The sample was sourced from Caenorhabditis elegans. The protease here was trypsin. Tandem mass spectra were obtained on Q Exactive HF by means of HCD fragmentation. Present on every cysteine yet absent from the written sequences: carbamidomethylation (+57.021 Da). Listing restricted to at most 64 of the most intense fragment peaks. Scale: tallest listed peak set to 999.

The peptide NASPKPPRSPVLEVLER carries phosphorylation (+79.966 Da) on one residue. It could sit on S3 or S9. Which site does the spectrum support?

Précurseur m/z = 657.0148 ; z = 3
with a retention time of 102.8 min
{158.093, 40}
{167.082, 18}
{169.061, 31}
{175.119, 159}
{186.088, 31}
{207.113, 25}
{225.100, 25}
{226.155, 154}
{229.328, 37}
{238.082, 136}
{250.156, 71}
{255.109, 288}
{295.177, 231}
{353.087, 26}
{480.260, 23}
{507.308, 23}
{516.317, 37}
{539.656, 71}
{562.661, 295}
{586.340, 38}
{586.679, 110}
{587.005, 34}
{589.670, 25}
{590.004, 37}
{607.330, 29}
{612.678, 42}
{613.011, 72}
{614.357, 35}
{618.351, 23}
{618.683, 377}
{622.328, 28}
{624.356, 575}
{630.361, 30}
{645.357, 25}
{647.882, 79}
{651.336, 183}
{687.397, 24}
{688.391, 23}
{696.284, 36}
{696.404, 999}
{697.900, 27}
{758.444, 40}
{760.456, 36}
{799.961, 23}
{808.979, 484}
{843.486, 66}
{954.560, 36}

Fits S3, not S9: y11++ at 647.882, y12++ at 696.404 and y14++ at 808.979. S3 bears the modification, and the peptide is NAS(ph)PKPPRSPVLEVLER.

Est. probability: 99%
Identified fragments: {"y1": 175.119, "y4": 516.317, "y5": 645.357, "y6": 758.444, "y8": 954.560, "y11++": 647.882, "y12++": 696.404, "y13++": 760.456, "y14++": 808.979, "y14+++": 539.656, "b2": 186.088, "b3": 353.087, "y12-H2O++": 687.397, "y15-H3PO4++": 843.486, "b2-NH3": 169.061, "b3-H3PO4": 255.109, "b5-H3PO4": 480.260, "a2": 158.093, "precursor-H3PO4+++": 624.356, "precursor-NH3+++": 651.336, "PK internal": 226.155}